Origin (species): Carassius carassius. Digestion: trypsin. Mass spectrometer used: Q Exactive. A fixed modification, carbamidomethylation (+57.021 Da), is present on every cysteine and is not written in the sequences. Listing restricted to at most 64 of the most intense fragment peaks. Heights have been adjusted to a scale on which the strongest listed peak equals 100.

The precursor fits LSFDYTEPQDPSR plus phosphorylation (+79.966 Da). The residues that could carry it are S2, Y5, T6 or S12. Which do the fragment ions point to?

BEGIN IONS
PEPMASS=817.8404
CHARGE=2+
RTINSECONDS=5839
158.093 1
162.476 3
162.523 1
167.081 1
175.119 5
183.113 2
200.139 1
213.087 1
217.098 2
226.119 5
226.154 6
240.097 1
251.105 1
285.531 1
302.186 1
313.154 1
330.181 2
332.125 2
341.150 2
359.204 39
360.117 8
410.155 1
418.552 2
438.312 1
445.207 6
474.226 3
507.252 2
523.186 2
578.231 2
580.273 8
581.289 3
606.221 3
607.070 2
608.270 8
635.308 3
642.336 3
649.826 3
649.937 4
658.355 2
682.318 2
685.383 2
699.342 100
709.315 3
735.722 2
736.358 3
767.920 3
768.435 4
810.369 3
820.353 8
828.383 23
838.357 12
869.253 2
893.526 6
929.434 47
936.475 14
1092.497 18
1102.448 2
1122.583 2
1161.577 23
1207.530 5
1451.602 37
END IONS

Putting the modification on S2 matches y9 at 1092.497 and y10 at 1207.530; putting it on Y5 does not. What is seen for y8 at 929.434, y9 at 1092.497 and y10 at 1207.530 fits S2 and does not fit T6. The observation of y3 at 359.204, y6 at 699.342 and y8 at 929.434 is consistent with S2 and inconsistent with S12. The modification is assigned to S2: LS(+79.97)FDYTEPQDPSR.

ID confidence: very high
Fragment ions: 158.093 y1-17, 175.119 y1, 183.113 b2-98, 213.087 internal DP, 226.119 internal PQ, 330.181 b3-98, 359.204 y3, 445.207 b4-98, 474.226 y4, 608.270 b5-98, 682.318 y6-17, 699.342 y6, 709.315 b6-98, 810.369 y7-18, 828.383 y7, 838.357 b7-98, 929.434 y8, 1092.497 y9, 1207.530 y10